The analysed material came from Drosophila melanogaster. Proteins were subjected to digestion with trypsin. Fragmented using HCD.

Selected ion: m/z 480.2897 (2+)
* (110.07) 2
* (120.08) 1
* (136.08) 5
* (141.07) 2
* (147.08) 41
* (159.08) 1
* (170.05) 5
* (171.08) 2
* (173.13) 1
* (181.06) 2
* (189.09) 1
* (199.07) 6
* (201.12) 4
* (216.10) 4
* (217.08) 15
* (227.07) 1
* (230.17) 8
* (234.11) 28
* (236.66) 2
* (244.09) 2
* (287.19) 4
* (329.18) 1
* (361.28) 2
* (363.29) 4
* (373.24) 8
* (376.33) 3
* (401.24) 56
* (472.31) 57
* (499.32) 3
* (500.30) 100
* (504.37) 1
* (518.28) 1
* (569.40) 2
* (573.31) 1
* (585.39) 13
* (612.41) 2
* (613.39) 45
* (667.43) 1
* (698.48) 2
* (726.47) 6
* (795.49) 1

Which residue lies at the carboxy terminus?
Glutamine (Q).

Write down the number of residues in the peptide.
7 residues.

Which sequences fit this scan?
1) (tmt)-GNVILSQ | 0.99

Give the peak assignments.
147.08 [y1], 173.13 [int LS-CO], 201.12 [int LS], 216.10 [y2-H2O], 217.08 [y2-NH3], 230.17 [intact tag], 234.11 [y2], 287.19 [b1], 329.18 [y3-H2O], 373.24 [a2], 401.24 [b2], 472.31 [a3], 500.30 [b3], 585.39 [a4], 613.39 [b4], 698.48 [a5], 726.47 [b5], 795.49 [b6-H2O]